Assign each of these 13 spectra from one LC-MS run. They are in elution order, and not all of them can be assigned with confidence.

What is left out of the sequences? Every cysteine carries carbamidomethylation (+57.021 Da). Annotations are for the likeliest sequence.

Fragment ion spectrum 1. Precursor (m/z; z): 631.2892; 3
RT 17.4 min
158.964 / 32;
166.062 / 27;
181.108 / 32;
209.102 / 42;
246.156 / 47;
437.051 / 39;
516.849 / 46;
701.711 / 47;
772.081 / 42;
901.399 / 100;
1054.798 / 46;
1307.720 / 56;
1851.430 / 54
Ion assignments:
y2 +AR: 246.156
y9: 901.399
b2 +AH: 209.102
a2: 181.108
Rank 1: AHPPSDGSNKPGADAEDAR
Confidence in the match: weak, 60%
Not ruled out: another sequence or form (weak, 40%)

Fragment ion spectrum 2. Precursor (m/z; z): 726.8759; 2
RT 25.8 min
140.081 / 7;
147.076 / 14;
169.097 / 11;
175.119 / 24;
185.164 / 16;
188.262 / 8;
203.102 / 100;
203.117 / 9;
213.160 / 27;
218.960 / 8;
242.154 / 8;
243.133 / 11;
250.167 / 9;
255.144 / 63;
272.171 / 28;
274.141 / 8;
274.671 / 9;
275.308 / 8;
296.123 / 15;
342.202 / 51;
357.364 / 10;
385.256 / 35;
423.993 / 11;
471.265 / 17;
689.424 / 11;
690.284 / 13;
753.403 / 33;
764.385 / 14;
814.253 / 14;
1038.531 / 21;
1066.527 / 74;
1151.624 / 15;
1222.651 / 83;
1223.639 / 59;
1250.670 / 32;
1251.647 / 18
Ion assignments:
y2 +PS: 203.102
y3 +A: 274.141
b5: 471.265
b8 +PGQ: 753.403
b11 +PSE: 1066.527
b13 +IA: 1250.670
a11: 1038.531
a13: 1222.651
Rank 1: SGIGRPGQPSEIAPS
Confidence in the match: strong, 85%
Not ruled out: another sequence or form (very weak, 15%)

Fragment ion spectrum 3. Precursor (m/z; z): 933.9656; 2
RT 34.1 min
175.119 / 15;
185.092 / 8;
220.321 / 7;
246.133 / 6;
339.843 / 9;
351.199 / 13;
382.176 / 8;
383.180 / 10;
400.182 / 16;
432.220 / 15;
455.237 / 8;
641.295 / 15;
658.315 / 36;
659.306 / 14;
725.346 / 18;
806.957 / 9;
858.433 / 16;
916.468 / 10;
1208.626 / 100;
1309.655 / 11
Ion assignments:
y1 +R: 175.119
y4 +GAE: 432.220
y6 +PE: 658.315
y8 +SI: 858.433
y12: 1208.626
b2 +SP: 185.092
b5 +SGA: 400.182
b8 +SAT: 659.306
b5-18: 382.176
b8-18: 641.295
Rank 1: SPSGASATPGPVSIPEGAER
Confidence in the match: strong, 90%

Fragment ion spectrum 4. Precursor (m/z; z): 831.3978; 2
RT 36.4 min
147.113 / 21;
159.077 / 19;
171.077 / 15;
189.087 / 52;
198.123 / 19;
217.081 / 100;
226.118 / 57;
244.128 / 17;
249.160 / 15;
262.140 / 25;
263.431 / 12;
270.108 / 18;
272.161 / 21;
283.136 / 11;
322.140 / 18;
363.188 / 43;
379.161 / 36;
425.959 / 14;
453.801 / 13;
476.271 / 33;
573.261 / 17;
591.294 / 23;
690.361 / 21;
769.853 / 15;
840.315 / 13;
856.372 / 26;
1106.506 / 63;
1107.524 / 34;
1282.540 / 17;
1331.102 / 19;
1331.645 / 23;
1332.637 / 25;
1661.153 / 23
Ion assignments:
y1 +K: 147.113
y2 +D: 262.140
y3 +T: 363.188
y4 +I: 476.271
y5 +D: 591.294
y6 +V: 690.361
y10: 1106.506
y12 +PQ: 1331.645
b2 +SE: 217.081
y2-18: 244.128
a2: 189.087
internal-GT: 159.077
internal-PQ-28: 198.123
internal-PQ: 226.118
y12 M+1: 1332.637
Rank 1: SELPQGTEEVDITDK isolated at M+1
Confidence in the match: very strong, 99%

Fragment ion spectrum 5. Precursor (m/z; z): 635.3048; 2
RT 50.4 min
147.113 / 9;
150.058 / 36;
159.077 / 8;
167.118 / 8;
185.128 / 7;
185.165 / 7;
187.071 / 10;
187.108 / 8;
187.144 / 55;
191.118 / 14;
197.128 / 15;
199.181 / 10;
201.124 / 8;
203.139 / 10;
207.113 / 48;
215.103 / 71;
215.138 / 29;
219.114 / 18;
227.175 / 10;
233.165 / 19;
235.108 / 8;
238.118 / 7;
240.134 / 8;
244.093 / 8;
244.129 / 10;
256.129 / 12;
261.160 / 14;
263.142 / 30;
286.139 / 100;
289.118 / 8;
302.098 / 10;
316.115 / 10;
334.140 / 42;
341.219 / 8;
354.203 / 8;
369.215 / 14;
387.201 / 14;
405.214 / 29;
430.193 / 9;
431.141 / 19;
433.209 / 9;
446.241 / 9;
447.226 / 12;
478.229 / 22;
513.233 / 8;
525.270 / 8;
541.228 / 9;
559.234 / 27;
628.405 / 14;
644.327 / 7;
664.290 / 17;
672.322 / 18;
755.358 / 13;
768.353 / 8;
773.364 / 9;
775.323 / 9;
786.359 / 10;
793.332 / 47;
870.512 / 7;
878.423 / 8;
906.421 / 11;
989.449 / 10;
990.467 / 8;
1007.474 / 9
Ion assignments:
y1 +M: 150.058
y2 +L: 263.142
b2 +SF: 235.108
b4 +KD: 478.229
b6 +GE: 664.290
b7 +E: 793.332
b8 +I: 906.421
b9 +T: 1007.474
b7-18: 775.323
b9-18: 989.449
a2: 207.113
a8: 878.423
internal-DGE: 302.098
internal-GEE: 316.115
internal-KDGE: 430.193
internal-DGEE: 431.141
Rank 1: SFKDGEEITLM
Confidence in the match: very strong, 99%

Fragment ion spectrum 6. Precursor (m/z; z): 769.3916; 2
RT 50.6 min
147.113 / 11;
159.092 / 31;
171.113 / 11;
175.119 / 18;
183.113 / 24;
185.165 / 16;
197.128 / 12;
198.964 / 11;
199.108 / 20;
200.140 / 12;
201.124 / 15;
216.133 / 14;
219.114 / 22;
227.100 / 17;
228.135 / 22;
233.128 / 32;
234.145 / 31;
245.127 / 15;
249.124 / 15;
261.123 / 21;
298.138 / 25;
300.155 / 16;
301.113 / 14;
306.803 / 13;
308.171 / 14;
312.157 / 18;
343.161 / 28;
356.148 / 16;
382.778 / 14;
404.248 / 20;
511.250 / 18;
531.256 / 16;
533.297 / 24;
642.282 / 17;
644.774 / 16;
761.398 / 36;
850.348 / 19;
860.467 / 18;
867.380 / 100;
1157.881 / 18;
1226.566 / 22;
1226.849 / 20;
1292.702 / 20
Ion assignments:
y1 +K: 147.113
y2 +S: 234.145
y4 +GL: 404.248
y5 +E: 533.297
y7 +LD: 761.398
y8 +V: 860.467
b2 +LN: 228.135
b3 +D: 343.161
y2-18: 216.133
a2: 200.140
internal-EGL: 300.155
internal-NDA: 301.113
Rank 1: LNDATYVLDEGLSK
Confidence in the match: very strong, 99%

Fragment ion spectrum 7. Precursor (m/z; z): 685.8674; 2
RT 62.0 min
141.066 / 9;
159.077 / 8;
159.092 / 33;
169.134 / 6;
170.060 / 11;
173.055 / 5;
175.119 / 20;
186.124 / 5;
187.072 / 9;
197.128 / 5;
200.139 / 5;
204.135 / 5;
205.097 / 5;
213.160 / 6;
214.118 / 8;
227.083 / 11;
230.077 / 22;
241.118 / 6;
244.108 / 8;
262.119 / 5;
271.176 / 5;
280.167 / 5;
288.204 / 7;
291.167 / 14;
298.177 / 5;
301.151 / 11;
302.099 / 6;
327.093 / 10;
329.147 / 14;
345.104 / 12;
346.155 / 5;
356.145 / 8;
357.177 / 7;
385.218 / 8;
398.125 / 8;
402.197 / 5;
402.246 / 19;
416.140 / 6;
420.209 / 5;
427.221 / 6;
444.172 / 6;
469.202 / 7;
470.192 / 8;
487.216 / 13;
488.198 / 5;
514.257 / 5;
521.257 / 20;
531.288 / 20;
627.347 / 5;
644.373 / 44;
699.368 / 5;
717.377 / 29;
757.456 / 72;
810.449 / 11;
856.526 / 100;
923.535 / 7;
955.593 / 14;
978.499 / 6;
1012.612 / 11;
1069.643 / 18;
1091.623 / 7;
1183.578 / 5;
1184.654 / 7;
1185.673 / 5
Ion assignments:
y1 +R: 175.119
y2 +L: 288.204
y3 +N: 402.246
y4 +E: 531.288
y5 +L: 644.373
y6 +L: 757.456
y7 +V: 856.526
y8 +V: 955.593
y9 +G: 1012.612
y10 +G: 1069.643
y11 +N[+0.9840]: 1184.654
b2 +AD: 187.072
b3 +N[+0.9840]: 302.099
b5 +GG: 416.140
y2-17: 271.176
y3-17: 385.218
y4-17: 514.257
y5-17: 627.347
a2: 159.077
internal-N[+0.9840]G: 173.055
internal-VL: 213.160
internal-GGV: 214.118
internal-N[+0.9840]GG: 230.077
internal-N[+0.9840]GGV: 329.147
internal-DN[+0.9840]GG: 345.104
internal-LEN: 357.177
Rank 1: ADN[+0.9840]GGVVLLENLR
Confidence in the match: very strong, 99%

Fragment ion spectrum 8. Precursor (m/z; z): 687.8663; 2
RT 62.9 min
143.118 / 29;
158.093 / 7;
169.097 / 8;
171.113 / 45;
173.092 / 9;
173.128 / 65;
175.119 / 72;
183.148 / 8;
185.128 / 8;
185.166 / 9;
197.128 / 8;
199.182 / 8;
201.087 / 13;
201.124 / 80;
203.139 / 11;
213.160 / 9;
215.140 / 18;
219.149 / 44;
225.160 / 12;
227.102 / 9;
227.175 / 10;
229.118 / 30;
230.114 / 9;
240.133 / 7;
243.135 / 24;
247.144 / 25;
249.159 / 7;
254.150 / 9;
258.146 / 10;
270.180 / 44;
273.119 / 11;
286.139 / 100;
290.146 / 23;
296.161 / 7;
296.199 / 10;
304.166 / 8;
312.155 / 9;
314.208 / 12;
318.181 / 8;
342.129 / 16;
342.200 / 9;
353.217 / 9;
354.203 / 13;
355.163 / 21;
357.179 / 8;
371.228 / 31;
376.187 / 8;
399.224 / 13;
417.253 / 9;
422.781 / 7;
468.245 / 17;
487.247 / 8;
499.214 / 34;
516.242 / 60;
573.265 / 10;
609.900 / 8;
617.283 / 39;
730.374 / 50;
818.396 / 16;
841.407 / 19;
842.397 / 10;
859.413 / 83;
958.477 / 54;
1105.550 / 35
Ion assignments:
y1 +R: 175.119
y2 +D: 290.146
y4 +PE: 516.242
y5 +T: 617.283
y6 +L: 730.374
y7 +E: 859.413
y8 +V: 958.477
y9 +F: 1105.550
b2 +GL: 171.113
b3 +V: 270.180
b4 +F: 417.253
y1-17: 158.093
y2-17: 273.119
y4-17: 499.214
y6-17^2+: 357.179
y7-18: 841.407
y7-17: 842.397
a2: 143.118
internal-LV-28: 185.166
internal-LT-18: 197.128
internal-VE-28: 201.124
internal-LV: 213.160
internal-LT: 215.140
internal-VF-28: 219.149
internal-PE: 227.102
internal-VE: 229.118
internal-EL: 243.135
internal-VF: 247.144
internal-PED: 342.129
internal-VEL: 342.200
internal-FVE: 376.187
Rank 1: GLVFVELTPEDR
Confidence in the match: very strong, 99%

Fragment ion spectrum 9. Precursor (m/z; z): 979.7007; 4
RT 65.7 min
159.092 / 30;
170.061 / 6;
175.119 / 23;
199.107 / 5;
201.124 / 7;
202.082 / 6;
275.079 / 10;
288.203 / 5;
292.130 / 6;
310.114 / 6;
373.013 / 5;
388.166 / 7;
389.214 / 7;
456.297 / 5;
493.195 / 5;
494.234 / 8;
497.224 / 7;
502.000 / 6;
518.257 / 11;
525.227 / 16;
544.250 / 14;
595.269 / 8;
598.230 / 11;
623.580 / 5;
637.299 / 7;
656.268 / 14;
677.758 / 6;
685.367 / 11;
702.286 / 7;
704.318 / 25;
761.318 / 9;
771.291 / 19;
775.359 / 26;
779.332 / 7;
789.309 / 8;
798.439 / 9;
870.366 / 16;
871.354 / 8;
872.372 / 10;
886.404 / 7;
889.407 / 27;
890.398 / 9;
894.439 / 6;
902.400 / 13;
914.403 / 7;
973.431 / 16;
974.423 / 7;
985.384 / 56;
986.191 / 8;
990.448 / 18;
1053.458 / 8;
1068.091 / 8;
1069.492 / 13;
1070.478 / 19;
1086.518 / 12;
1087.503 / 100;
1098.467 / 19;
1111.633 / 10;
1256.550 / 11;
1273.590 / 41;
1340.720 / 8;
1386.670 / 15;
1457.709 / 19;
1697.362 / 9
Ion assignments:
y1 +R: 175.119
y3 +VD: 389.214
y4 +E: 518.257
y6 +GE: 704.318
y7 +A: 775.359
y8 +N: 889.407
y9 +T: 990.448
y10 +P: 1087.503
y10^2+: 544.250
y11 +W: 1273.590
y11^2+: 637.299
y12 +I: 1386.670
y13 +A: 1457.709
b2 +NC: 275.079
b3 +L: 388.166
b4 +H: 525.227
b5 +M: 656.268
b6 +D: 771.291
b7 +V: 870.366
b8 +D: 985.384
b8^2+: 493.195
b9 +I: 1098.467
y8-17: 872.372
y9-17: 973.431
y10-18: 1069.492
y10-17: 1070.478
y11-17: 1256.550
internal-PT: 199.107
internal-IS: 201.124
internal-SN: 202.082
internal-YQ: 292.130
internal-GDH: 310.114
imm. W: 159.092
Rank 1: NCLHMDVDISGSNLSYQTGDHIAIWPTNAGEEVDR isolated at M+1
Confidence in the match: strong, 95%

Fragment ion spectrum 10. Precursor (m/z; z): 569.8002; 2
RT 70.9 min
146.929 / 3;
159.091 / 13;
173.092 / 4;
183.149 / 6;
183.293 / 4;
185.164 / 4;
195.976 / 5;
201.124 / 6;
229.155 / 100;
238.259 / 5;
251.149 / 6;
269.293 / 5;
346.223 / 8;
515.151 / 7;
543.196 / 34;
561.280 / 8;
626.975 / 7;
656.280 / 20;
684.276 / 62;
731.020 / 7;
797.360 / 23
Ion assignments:
y2 +PL: 229.155
b6: 684.276
b7 +L: 797.360
a6: 656.280
precursor-17^2+: 561.280
internal-HL: 251.149
Rank 1: DSCAHLLIPL
Confidence in the match: moderate, 70%
Not ruled out: another sequence or form (very weak, 30%)

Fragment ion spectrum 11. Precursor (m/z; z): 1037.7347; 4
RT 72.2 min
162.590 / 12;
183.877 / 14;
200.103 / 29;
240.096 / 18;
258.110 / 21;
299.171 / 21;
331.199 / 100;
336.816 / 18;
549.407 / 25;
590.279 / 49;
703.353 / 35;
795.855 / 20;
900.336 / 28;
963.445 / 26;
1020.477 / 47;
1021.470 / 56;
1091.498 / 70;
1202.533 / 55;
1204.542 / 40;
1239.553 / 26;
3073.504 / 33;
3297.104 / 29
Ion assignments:
y3 +PSK: 331.199
y6 +GSD: 590.279
y7 +L: 703.353
y9 +EM: 963.445
y10 +G: 1020.477
y11 +A: 1091.498
b2 +QA: 200.103
b3 +V: 299.171
b11: 1204.542
y12-17: 1202.533
internal-EQ-18: 240.096
internal-EQ: 258.110
Rank 1: QAVDEAKEEGFPSSAEEKEAYFLEQIQAGEMLGSDPSK isolated at M+3
Confidence in the match: weak, 50%
Not ruled out: QAVDEAKEEGFPSSAEEKEAYFLEQ[+0.9840]IQAGEMLGSDPSK isolated at M+2 (very weak, 5%); another sequence or form (weak, 45%)
The 1 Da shift has two readings: isotope or deamidation.

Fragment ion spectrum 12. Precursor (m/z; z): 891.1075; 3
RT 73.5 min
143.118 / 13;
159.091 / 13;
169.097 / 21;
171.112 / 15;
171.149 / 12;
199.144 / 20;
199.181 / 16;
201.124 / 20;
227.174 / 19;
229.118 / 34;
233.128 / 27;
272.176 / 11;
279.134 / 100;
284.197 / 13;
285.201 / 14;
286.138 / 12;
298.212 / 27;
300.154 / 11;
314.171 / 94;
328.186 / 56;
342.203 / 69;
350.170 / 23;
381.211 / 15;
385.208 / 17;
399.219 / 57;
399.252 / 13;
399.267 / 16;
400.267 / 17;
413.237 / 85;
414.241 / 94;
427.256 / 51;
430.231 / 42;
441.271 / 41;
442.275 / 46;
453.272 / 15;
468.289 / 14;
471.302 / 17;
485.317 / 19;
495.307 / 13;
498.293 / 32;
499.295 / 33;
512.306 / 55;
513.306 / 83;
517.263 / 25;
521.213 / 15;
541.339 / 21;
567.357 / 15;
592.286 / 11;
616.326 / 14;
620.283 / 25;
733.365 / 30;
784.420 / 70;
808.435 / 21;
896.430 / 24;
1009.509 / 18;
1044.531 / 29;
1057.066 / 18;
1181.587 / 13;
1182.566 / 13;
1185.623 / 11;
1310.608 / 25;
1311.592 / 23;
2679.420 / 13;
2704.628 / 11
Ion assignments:
y4: 430.231
y5 +S: 517.263
y6 +V: 616.326
y8 +PA: 784.420
y10 +PY: 1044.531
b4: 521.213
b5 +V: 620.283
b6 +I: 733.365
b7 +Y: 896.430
b8 +L: 1009.509
b11 +GDE: 1310.608
y6-17^2+: 300.154
a5: 592.286
Rank 1: YGYHVIYLGDEVAFPYPAVSPEGK
Confidence in the match: strong, 90%

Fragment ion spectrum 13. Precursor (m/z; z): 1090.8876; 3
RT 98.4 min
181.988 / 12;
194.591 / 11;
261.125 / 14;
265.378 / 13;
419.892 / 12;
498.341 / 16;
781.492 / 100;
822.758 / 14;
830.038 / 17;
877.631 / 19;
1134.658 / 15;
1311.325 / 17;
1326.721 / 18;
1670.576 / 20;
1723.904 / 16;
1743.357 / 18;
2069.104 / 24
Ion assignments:
y4: 498.341
y7 +PSV: 781.492
y12: 1326.721
Rank 1: VTPVNDFGVAQYPPYMYSPVFDPSVPILR isolated at M+2
Confidence in the match: weak, 60%
Not ruled out: another sequence or form (weak, 40%)

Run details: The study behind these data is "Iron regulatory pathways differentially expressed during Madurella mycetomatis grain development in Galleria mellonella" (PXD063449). Taxon: Madurella mycetomatis. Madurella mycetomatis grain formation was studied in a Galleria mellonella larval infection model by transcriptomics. Sample conditions: strain: MM55; material: mycelia; treatment: iron limitation; time: 7 days; medium: iron-deplete yeast nitrogen base with glucose and glutamine, pH 6.5; extract: SDS lysate, FASP tryptic digest. Protein cleavage by trypsin. For these measurements the instrument was Q Exactive and fragmentation was done by HCD.